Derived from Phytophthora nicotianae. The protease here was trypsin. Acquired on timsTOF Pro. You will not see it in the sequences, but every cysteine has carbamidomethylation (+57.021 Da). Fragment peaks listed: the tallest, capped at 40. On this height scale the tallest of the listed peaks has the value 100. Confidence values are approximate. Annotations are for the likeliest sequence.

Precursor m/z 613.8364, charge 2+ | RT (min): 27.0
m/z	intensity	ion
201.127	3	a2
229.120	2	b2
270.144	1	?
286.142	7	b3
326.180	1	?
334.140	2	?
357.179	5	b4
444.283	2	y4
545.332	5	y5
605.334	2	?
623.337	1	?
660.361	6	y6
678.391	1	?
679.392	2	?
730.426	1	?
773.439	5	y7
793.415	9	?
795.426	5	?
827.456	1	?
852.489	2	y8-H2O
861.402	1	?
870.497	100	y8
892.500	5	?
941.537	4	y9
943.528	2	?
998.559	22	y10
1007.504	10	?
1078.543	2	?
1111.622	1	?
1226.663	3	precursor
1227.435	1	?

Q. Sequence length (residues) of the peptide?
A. 12 residues.

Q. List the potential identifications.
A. DLGAPLDTPVTK (secure, 99%)

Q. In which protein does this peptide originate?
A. Electron transfer flavoprotein-ubiquinone oxidoreductase (L914_13662, W2IK50), residues 113 to 124 (not unique: other genes encoding it, 2).